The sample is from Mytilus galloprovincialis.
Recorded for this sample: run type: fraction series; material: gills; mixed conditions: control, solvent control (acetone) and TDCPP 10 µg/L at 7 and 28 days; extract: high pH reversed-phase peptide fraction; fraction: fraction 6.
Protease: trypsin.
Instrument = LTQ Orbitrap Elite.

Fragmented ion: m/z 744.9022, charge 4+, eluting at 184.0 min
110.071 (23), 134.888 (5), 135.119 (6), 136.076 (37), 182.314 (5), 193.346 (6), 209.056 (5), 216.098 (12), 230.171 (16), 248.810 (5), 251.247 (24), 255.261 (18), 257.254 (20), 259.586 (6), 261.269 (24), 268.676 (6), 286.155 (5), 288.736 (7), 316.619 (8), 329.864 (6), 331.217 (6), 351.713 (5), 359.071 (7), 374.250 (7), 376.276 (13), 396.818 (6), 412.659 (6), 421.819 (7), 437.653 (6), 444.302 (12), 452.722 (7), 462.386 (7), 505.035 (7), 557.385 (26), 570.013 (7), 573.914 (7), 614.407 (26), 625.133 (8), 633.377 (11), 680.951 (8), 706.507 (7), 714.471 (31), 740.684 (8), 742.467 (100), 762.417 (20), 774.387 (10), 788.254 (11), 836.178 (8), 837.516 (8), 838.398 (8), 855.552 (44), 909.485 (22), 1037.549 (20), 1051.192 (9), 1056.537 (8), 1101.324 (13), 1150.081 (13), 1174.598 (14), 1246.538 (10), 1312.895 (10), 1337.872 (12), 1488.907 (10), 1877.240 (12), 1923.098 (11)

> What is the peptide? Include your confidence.
[+229.1629]-TLIGQLYSQLNVDQHQFEQEK[+229.1629]
How sure: 0.99

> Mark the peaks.
b5 742.47
b6 855.55
Imm-Y 136.08
a5 714.47
b4 614.41
b3 557.39
Imm-H 110.07
y5 909.49
y6 1037.55
y4 762.42
cleaved tag 230.17
y7 1174.60
y1 376.28
int. SQ 216.10
b2 444.30
y3 633.38
b1 331.22

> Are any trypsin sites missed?
Missed sites: 0.